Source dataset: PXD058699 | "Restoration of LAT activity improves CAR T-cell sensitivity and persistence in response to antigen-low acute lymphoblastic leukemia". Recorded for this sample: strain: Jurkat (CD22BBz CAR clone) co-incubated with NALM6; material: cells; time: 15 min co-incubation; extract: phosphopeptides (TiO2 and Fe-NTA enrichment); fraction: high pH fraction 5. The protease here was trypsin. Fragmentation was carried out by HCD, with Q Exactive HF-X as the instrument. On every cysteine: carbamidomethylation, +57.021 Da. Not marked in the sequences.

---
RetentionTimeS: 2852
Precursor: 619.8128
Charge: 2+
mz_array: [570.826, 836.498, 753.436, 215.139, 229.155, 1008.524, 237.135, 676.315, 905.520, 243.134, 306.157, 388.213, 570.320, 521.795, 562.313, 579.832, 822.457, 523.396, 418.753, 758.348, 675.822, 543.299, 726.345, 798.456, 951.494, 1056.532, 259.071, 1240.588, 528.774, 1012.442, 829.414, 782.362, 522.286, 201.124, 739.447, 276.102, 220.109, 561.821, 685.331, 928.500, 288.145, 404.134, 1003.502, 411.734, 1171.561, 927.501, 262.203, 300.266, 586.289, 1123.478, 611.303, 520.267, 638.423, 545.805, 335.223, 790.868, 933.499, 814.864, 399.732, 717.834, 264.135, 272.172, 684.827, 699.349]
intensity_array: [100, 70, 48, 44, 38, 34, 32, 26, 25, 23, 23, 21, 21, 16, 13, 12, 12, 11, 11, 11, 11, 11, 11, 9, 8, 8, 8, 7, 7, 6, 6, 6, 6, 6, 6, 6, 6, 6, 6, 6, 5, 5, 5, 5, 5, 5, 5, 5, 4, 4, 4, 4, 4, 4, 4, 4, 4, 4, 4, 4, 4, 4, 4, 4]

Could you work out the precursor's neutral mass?
It is 1237.611 Da, since (m/z − 1.00728) × 2 gives that value.

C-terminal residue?
It is arginine (R).

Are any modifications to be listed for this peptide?
Yes; a SILAC label on K1, phosphorylation on S4 and a heavy SILAC label on R11.

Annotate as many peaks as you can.
243.134: b5-H3PO4 2+
388.213: b4-H3PO4
411.734: y8-H3PO4 2+
543.299: y5
570.826: p-H3PO4 2+
611.303: p-NH3 2+
753.436: y7
822.457: y8-H3PO4
951.494: y9-H3PO4
1008.524: y10-H3PO4

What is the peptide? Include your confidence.
K[Label:2H(4)]GES[Phospho]PLGSFAR[Label:13C(6)] [0.99]

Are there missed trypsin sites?
No missed cleavages.

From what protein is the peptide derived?
Ankyrin repeat domain-containing protein 26 (ANKRD26, Q9UPS8), residues 8 to 18.

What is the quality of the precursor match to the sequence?
Against the calculated m/z of 619.8123, the error is +0.7 ppm.